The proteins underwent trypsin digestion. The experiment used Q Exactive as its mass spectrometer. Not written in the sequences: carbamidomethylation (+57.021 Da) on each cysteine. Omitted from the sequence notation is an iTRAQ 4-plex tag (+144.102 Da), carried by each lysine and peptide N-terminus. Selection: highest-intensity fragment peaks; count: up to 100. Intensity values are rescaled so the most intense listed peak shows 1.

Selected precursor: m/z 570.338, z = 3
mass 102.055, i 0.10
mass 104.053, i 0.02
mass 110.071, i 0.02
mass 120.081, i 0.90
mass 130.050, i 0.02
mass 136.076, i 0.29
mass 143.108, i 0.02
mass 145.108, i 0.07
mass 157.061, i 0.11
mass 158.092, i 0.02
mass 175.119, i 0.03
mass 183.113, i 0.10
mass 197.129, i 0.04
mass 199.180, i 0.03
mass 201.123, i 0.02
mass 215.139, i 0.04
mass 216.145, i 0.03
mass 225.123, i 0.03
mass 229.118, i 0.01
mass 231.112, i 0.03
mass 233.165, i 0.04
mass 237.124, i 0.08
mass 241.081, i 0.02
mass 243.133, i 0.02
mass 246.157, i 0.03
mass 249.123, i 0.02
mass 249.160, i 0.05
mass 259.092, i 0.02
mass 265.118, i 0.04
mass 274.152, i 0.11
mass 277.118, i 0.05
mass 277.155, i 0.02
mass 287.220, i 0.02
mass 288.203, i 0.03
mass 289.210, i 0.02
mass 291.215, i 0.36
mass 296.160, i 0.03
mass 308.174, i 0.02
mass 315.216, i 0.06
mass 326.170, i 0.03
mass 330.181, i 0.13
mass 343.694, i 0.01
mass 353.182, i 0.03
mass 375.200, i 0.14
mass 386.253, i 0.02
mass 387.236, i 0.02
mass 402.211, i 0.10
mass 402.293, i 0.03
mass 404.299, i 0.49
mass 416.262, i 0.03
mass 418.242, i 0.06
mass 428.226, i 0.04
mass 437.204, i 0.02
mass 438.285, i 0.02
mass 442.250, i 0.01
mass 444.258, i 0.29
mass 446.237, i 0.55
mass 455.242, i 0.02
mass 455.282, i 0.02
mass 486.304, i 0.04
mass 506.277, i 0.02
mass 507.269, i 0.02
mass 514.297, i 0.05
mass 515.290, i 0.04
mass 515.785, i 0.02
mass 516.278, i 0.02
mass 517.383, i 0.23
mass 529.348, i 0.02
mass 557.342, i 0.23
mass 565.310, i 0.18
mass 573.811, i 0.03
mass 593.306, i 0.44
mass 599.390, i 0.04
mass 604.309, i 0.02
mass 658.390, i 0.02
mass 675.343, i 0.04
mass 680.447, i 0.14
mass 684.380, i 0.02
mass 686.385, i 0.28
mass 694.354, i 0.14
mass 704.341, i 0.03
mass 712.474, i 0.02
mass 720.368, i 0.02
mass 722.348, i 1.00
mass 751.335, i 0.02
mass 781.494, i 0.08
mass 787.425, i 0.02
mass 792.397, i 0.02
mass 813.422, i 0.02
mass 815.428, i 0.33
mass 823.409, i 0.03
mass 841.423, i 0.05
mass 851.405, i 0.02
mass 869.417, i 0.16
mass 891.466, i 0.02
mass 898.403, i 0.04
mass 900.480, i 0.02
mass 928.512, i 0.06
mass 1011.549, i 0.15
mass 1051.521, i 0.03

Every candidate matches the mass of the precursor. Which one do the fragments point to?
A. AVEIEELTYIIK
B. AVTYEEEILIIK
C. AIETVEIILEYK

Answer: A
Match counts for b and y ions: 12 for A, 6 for B and 4 for C.

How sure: 0.99
Peaks accounted for: [(291.22, "y1"), (404.30, "y2"), (517.38, "y3"), (680.45, "y4"), (781.49, "y5"), (216.15, "b1"), (315.22, "b2"), (444.26, "b3"), (557.34, "b4"), (686.39, "b5"), (815.43, "b6"), (928.51, "b7"), (1011.55, "b8-H2O"), (287.22, "a2"), (416.26, "a3"), (529.35, "a4"), (658.39, "a5"), (102.06, "immonium E"), (136.08, "immonium Y"), (145.11, "cleaved tag")]